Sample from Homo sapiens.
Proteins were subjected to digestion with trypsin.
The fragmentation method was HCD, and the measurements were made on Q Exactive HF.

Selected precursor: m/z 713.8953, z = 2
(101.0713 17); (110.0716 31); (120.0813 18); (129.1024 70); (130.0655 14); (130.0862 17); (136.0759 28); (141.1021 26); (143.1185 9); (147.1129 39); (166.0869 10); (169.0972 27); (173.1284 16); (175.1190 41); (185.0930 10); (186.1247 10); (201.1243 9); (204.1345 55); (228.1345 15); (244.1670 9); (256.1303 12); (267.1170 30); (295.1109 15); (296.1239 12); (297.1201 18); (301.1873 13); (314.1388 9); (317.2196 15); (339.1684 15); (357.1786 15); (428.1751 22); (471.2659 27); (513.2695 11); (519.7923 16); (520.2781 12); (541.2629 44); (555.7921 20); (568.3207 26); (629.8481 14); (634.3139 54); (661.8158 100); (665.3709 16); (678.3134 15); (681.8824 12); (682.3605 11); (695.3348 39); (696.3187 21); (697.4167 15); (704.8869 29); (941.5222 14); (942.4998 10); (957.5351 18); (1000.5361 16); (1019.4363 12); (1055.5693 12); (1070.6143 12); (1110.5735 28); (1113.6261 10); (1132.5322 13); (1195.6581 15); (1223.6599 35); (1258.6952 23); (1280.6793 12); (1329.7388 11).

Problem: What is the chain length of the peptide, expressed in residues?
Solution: Residues: 14.

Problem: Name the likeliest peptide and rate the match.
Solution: PASTIARPNMALGK (prob. 99%)

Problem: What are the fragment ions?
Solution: 147.1129 = y1, 204.1345 = y2, 317.2196 = y3, 957.5351 = y9, 1070.6143 = y10, 1258.6952 = y12, 629.8481 = y12^2, 1329.7388 = y13, 665.3709 = y13^2, 169.0972 = b2, 256.1303 = b3, 357.1786 = b4, 520.2781 = b10^2, 1110.5735 = b11, 555.7921 = b11^2, 1223.6599 = b12, 1280.6793 = b13, 129.1024 = y1-18, 130.0862 = y1-17, 186.1247 = y2-18, 339.1684 = b4-18, 141.1021 = a2, 228.1345 = a3, 1195.6581 = a12, 704.8869 = prec-18^2

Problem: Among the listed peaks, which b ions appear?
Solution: b2, b3, b4, b10, b11, b12 and b13.

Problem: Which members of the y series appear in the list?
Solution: y1, y2, y3, y9, y10, y12 and y13.

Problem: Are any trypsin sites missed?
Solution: No, none.

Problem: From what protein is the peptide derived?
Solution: Lysine-rich nucleolar protein 1 (KNOP1, Q1ED39), residues 393 to 406.